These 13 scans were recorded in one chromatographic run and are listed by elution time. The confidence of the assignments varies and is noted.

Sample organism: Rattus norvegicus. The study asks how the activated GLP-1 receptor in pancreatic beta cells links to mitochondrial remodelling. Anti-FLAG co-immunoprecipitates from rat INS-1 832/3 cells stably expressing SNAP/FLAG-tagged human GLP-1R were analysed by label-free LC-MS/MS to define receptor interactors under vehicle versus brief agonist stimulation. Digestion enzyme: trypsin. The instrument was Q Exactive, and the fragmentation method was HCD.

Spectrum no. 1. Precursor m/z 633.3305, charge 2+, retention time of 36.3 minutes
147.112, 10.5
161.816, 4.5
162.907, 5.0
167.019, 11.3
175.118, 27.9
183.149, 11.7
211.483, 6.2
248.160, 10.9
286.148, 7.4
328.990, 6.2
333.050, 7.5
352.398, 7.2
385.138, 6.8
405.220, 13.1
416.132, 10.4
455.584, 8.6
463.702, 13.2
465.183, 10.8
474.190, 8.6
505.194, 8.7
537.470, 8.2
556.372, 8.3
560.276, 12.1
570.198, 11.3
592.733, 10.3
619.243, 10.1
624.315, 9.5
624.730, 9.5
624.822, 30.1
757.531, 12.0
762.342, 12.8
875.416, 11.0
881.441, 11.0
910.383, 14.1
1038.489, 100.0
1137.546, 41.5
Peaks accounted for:
  147.11 y1
  248.16 y2
  560.28 b9^2
  624.32 p-H2O^2
  624.82 p-NH3^2
  762.34 y6
  875.42 y7
  881.44 b7
  1038.49 y8
  1137.55 y9
Candidates, best first:
- KVYLEPEHTK with a sodium ion in place of a proton (+21.982 Da); the site is not settled (90%)

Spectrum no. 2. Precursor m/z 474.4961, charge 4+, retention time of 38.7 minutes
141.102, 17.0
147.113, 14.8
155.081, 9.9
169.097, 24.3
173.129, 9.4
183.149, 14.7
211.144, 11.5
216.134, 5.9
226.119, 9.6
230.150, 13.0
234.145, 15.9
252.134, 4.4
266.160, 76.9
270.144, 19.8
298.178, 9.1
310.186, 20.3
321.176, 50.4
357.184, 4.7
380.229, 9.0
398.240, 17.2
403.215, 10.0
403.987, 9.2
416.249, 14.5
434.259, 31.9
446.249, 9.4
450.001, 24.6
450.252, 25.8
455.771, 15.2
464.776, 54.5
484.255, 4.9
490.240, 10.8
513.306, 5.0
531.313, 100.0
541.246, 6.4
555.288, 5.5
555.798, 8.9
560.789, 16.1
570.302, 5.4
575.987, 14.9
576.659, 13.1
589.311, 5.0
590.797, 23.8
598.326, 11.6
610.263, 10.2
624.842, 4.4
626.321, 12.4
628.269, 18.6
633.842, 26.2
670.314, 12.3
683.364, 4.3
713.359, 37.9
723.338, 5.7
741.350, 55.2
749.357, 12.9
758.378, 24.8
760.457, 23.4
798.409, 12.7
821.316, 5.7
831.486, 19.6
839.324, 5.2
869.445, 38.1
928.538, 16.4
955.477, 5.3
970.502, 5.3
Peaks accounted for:
  141.10 internal PA-CO
  147.11 y1
  169.10 internal PA
  183.15 internal PL-CO
  211.14 internal PL
  216.13 y2-H2O
  230.15 internal TK
  234.15 y2
  252.13 internal PAT-H2O
  266.16 y5^2
  270.14 internal PAT
  298.18 internal PLS
  310.19 y9^3
  321.18 y3
  398.24 internal KPAT
  416.25 y8^2
  434.26 y4
  450.00 p-H3PO4^4
  450.25 p-H3PO4^4 13C
  455.77 y9-H2O^2
  464.78 y9^2
  513.31 y5-H2O
  531.31 y5
  570.30 y15^3
  610.26 b11-NH3^2
  628.27 b6-H3PO4
  633.84 b12-H3PO4^2
  741.35 b7-H3PO4
  760.46 y7
  821.32 b7-H2O
  831.49 y8
  839.32 b7
  869.45 b8-H3PO4
  928.54 y9
Candidates, best first:
- ADS[Phospho]RESLKPATKPLSSK (45%)
- ADSRES[Phospho]LKPATKPLSSK (45%)
These differ only in where the modification sits.
Species: Rattus norvegicus

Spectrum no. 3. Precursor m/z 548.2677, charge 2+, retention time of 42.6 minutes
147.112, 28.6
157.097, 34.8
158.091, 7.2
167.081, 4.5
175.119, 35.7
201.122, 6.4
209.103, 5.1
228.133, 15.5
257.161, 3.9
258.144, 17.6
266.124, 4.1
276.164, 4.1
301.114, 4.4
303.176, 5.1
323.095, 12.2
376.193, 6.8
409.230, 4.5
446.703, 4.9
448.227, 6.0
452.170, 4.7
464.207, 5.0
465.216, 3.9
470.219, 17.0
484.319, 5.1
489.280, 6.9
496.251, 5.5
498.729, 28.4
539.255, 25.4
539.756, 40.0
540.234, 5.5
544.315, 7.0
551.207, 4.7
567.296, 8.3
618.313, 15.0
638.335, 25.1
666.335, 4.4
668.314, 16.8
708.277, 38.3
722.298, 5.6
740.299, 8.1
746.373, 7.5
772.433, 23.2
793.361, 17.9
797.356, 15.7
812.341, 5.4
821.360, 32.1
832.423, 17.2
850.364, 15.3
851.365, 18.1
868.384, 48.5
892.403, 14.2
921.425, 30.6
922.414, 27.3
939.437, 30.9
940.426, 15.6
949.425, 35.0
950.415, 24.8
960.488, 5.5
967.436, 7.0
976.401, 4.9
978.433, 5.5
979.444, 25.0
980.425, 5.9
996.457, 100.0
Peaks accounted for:
  147.11 y1
  157.10 b2
  228.13 b3
  257.16 y2-H2O
  258.14 y2-NH3
  470.22 y8^2
  498.73 y9^2
  539.26 p-H2O^2
  539.76 p-NH3^2
  668.31 y5
  708.28 b7
  793.36 a8
  797.36 y6
  821.36 b8
  851.37 y7-NH3
  868.38 y7
  921.43 y8-H2O
  922.41 y8-NH3
  939.44 y8
  949.43 b9
  978.43 y9-H2O
  979.44 y9-NH3
  996.46 y9
Candidates, best first:
- VGAAEEELQK + a sodium ion in place of a proton (+21.982 Da) (site open) (90%)
Species: Rattus norvegicus

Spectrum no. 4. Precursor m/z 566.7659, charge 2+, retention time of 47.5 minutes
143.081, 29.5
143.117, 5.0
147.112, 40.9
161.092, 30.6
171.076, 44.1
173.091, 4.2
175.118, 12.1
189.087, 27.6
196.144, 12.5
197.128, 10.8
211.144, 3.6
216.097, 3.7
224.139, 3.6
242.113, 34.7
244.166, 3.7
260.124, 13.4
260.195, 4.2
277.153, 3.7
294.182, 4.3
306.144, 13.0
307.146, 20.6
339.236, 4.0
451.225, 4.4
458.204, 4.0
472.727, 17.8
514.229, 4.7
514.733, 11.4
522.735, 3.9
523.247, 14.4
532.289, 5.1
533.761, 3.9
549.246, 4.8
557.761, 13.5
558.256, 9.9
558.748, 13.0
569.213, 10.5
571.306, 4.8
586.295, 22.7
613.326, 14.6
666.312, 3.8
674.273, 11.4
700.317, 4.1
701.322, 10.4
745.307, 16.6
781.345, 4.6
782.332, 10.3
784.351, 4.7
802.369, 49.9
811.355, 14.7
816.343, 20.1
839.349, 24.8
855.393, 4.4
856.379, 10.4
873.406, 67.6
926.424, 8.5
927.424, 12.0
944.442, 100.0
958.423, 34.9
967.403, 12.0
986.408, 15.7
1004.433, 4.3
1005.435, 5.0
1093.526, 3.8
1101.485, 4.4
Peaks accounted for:
  143.08 internal AA
  147.11 y1
  161.09 a2
  171.08 b2-H2O
  173.09 internal TA
  189.09 b2
  242.11 b3-H2O
  260.12 b3
  277.15 y2-NH3
  294.18 y2
  472.73 y9^2
  514.73 y10-NH3^2
  523.25 y10^2
  557.76 p-H2O^2
  558.26 p-NH3^2
  569.21 b6
  701.32 y6
  782.33 b8
  802.37 y7
  811.36 a9
  839.35 b9
  855.39 y8-H2O
  856.38 y8-NH3
  873.41 y8
  926.42 y9-H2O
  927.42 y9-NH3
  944.44 y9
  958.42 a10
  986.41 b10
Candidates, best first:
- STAATDVNGFK, carrying a sodium ion in place of a proton (+21.982 Da) at an undetermined site (90%)

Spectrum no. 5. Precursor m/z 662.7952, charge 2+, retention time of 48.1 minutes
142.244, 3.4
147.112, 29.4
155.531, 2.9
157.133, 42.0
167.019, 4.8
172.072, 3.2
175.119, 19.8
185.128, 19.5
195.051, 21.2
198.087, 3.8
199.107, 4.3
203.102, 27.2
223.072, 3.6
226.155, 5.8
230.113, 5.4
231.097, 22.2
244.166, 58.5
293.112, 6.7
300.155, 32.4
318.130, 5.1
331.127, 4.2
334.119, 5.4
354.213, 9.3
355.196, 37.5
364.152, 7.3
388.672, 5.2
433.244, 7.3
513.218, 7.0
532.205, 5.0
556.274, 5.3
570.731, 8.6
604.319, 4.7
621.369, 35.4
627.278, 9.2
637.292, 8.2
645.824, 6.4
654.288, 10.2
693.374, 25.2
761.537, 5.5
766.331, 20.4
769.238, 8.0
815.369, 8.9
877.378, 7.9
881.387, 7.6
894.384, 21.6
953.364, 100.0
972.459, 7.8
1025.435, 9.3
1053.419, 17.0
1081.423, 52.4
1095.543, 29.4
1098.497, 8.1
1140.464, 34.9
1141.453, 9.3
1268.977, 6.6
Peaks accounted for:
  147.11 y1
  157.13 a2
  185.13 b2
  226.16 y2-H2O
  244.17 y2
  300.16 b3
  354.21 y3-H2O
  355.20 y3-NH3
  513.22 y9^2
  570.73 y10^2
  627.28 y11^2
  637.29 y6
  654.29 p-NH3^2
  766.33 y7
  877.38 y8-NH3
  894.38 y8
  953.36 b9
  1025.44 y9
  1081.42 b10
  1140.46 y10
Candidates, best first:
- ALDMQEGADQPK plus a sodium ion in place of a proton (+21.982 Da), site not determined (90%)
Species: Rattus norvegicus

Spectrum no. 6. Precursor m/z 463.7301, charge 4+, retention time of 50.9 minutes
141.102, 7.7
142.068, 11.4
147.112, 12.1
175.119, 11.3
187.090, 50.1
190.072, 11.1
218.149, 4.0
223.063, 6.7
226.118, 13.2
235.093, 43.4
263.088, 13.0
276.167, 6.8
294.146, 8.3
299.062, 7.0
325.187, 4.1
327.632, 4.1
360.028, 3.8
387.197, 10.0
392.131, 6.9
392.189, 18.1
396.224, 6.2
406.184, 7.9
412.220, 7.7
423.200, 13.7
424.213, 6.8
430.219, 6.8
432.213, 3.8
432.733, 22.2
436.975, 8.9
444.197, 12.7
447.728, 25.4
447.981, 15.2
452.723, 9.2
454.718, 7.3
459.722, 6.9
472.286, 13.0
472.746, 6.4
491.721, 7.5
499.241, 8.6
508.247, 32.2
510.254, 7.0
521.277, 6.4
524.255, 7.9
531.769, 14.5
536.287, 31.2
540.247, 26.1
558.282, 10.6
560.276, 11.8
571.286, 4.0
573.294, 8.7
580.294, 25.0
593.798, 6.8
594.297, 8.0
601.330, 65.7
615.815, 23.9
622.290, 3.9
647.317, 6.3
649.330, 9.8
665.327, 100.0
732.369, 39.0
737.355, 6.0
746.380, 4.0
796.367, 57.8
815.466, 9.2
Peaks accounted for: -
Candidates, best first: unidentified

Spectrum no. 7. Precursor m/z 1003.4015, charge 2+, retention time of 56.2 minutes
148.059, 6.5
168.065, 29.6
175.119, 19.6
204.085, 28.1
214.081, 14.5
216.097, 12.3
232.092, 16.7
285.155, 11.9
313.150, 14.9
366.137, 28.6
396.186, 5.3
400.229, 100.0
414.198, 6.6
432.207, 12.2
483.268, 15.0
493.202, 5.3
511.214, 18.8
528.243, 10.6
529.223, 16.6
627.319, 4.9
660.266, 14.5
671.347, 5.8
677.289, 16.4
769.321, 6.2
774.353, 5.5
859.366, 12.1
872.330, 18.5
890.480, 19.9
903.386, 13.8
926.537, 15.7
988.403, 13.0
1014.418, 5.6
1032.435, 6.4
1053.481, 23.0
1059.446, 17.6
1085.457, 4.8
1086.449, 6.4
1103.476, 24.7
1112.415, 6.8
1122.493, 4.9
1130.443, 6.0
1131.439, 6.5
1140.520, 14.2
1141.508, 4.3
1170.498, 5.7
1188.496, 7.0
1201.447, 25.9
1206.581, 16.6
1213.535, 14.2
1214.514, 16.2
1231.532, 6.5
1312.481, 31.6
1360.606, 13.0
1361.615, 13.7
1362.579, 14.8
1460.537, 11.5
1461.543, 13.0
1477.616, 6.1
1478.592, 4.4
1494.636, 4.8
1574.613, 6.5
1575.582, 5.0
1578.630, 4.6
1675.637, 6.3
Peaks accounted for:
  175.12 y1
  214.08 b3-H2O
  216.10 internal TN
  232.09 b3
  313.15 b4-H2O
  400.23 y3
  414.20 b5-H2O
  432.21 b5
  483.27 y4-H3PO4
  528.24 b6-H2O
  529.22 b6-NH3
  660.27 b7-NH3
  671.35 y6-H3PO4
  677.29 b7
  769.32 y6
  774.35 y7-H3PO4
  872.33 y7
  988.40 b10-NH3
  1032.44 y9-H3PO4
  1103.48 y10-H3PO4
  1201.45 y10
  1231.53 y11-H3PO4
  1312.48 y11-NH3
  1362.58 y12-H3PO4
  1460.54 y12
  1461.54 y12 13C
  1675.64 y14
Candidates, best first:
- SGSVTNMQAEECSTT[Phospho]PQR (95%)
PTMs: phosphorylation on T15; Formula: C74H125N24O35PS2; Backbone bonds with an ion: 10 of 17; Species: Rattus norvegicus; Stretches of unproven order: S1-S3, A9-E11, S13-T15, P16-Q17

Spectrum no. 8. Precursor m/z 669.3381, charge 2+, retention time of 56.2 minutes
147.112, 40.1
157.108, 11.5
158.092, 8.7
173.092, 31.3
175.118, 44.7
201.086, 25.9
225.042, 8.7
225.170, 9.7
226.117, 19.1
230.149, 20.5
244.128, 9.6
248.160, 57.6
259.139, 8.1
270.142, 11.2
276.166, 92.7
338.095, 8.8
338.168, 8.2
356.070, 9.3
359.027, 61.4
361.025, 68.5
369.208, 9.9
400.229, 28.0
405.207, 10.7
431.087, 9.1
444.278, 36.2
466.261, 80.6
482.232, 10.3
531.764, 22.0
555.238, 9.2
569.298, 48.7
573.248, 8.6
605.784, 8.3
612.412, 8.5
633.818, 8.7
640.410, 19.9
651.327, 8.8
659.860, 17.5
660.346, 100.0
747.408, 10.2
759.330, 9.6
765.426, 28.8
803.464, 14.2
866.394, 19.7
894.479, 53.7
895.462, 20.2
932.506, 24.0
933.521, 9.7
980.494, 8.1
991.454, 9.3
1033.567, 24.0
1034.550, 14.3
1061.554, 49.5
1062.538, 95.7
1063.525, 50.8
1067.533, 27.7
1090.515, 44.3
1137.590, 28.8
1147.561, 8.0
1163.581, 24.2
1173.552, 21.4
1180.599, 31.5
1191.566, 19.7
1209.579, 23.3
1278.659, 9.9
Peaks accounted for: -
Candidates, best first: no peptide assigned

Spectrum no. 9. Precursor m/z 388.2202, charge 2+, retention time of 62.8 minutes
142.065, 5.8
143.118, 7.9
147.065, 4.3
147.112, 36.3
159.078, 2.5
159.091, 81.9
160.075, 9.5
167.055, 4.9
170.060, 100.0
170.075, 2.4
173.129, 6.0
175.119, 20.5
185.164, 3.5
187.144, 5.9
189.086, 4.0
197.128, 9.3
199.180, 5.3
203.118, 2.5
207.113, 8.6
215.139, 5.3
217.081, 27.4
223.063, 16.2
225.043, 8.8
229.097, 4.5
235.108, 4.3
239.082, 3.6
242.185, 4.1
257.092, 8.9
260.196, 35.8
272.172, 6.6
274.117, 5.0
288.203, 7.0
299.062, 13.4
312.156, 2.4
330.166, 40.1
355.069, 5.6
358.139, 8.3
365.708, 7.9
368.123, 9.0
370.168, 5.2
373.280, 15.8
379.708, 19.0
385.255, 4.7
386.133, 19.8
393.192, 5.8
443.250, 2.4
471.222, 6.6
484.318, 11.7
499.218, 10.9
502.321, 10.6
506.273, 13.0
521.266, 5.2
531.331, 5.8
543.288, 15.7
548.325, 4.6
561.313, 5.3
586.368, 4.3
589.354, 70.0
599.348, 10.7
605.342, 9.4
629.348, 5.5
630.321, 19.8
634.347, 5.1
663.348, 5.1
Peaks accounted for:
  143.12 a2
  147.11 y1
  242.19 y2-H2O
  260.20 y2
  373.28 y3
  379.71 p-NH3^2
  502.32 y4
Candidates, best first:
- IGCELLK (85%)
PTMs: none; Formula: C34H62N8O10S; Backbone bonds with an ion: 4 of 6; Stretches of unproven order: I1-C3

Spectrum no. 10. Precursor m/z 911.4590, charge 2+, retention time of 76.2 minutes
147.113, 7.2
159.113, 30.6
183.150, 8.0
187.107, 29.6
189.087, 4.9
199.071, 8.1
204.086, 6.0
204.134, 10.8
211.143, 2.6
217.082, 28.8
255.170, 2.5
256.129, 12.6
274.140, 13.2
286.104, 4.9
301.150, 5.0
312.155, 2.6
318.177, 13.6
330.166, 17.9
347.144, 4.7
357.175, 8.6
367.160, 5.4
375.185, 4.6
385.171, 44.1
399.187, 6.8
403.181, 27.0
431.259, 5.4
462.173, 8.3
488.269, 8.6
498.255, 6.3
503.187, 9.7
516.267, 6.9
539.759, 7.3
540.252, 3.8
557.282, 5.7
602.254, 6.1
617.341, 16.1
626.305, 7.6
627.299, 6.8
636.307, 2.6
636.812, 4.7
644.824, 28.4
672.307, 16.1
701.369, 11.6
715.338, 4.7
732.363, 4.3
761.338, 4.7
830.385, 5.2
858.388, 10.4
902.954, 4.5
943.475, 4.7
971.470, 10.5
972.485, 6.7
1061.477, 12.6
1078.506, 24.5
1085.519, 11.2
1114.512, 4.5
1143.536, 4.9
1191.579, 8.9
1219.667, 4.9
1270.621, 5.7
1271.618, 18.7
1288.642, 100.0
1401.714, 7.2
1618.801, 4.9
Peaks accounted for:
  147.11 y1
  503.19 b4
  602.25 b5
  715.34 b6
  1219.67 y10
Candidates, best first:
- YSHDVLSEQNFQILK with an M+1 precursor (30%)

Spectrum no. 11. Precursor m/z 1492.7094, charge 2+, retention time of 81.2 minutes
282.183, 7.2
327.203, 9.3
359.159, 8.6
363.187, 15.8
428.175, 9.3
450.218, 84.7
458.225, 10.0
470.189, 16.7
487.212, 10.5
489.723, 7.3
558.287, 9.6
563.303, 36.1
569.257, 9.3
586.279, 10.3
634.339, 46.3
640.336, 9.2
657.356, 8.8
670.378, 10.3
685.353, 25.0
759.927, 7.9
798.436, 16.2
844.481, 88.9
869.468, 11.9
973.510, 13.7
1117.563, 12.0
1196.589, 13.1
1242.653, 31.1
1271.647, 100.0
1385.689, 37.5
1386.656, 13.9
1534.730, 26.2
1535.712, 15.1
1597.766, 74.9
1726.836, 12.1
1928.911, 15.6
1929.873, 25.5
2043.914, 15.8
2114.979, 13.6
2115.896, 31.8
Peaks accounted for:
  282.18 internal PLA
  327.20 b3
  363.19 y3
  428.18 internal PGGSE
  450.22 y4
  558.29 a6
  563.30 y5
  569.26 b6-NH3
  586.28 b6
  634.34 y6
  657.36 a7
  685.35 b7
  798.44 b8
  844.48 y8
  869.47 b9
  973.51 y9
  1117.56 y11
  1271.65 y13
  1385.69 y14
  1386.66 b14
  1597.77 y16
  1726.84 y17
  2043.91 y20
Candidates, best first:
- VVQGSDVLAADSDEPDNPGGSEPLAISSEK with an M+1 precursor (99%)
PTMs: none; Formula: C124H199N33O52; Backbone bonds with an ion: 17 of 29; Species: Rattus norvegicus; Stretches of unproven order: V1-Q3, G4-D6, D11-D13, P15-D16, P18-G19, G20-S21, P23-L24, S28-K30

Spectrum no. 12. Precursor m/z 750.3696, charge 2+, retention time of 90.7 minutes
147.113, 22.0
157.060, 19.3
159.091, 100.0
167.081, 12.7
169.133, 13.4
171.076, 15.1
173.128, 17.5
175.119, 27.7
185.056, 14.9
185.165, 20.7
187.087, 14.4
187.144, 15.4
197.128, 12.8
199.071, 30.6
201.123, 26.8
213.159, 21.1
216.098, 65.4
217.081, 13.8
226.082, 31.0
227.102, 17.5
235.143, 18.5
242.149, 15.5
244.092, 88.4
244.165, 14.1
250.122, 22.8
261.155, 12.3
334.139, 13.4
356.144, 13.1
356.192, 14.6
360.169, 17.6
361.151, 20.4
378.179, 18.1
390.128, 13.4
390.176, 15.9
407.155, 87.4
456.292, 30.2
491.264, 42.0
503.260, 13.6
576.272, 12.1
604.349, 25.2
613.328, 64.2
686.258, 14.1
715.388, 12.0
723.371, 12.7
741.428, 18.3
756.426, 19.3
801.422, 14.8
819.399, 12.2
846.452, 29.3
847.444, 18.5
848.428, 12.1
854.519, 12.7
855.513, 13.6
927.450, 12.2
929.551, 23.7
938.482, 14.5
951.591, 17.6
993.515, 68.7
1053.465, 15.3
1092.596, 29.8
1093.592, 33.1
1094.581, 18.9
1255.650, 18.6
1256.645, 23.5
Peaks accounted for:
  147.11 y1
  216.10 a2
  226.08 b2-H2O
  244.09 b2
  250.12 y2
  356.19 internal NQL
  360.17 y3-H2O
  361.15 y3-NH3
  378.18 y3
  390.13 b3-NH3
  390.18 internal FNQ
  407.16 b3
  491.26 y4
  503.26 internal FNQL
  604.35 y5
  846.45 y7
  993.52 y8
  1255.65 y10
  1256.65 y10 13C
Candidates, best first:
- NEYVFNQLLQCK with an M+1 precursor (90%)
PTMs: none; Formula: C67H103N17O20S; Backbone bonds with an ion: 9 of 11; Species: Rattus norvegicus; Stretches of unproven order: N1-E2, N6-Q7

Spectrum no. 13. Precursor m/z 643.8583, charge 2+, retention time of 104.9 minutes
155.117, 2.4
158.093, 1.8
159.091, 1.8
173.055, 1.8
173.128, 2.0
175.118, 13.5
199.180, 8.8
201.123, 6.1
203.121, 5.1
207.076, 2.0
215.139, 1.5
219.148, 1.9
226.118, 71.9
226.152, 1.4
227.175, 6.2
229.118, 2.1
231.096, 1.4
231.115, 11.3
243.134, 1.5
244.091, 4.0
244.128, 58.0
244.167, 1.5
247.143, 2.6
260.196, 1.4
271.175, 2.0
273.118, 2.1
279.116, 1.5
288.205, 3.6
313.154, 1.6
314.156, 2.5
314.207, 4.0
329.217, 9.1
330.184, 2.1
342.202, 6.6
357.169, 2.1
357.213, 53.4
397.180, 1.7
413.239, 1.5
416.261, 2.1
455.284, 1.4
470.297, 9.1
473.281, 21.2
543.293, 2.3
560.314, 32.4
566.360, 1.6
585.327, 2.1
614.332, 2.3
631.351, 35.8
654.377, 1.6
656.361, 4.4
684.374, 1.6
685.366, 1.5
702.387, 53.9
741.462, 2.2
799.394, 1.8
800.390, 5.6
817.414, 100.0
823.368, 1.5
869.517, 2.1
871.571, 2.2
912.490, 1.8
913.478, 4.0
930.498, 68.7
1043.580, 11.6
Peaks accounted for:
  158.09 y1-NH3
  175.12 y1
  199.18 internal LL-CO
  201.12 internal LD-CO
  226.12 b2-H2O
  227.18 internal LL
  229.12 internal LD
  244.13 b2
  271.18 y2-NH3
  273.12 internal SGQ
  288.21 y2
  329.22 a3
  342.20 internal LLD
  357.21 b3
  413.24 internal LLDA
  416.26 y3
  455.28 internal LLLD
  470.30 b4
  473.28 y4
  560.31 y5
  585.33 b5
  631.35 y6
  656.36 b6
  684.37 y7-H2O
  685.37 y7-NH3
  702.39 y7
  800.39 y8-NH3
  817.41 y8
  912.49 y9-H2O
  913.48 y9-NH3
  930.50 y9
  1043.58 y10
Candidates, best first:
- [Carbamyl]-SLLLDAASGQLR (90%)
PTMs: carbamylation on the N-terminus; Formula: C54H95N17O19; Backbone bonds with an ion: 10 of 11; Species: Rattus norvegicus; Stretches of unproven order: S1-L2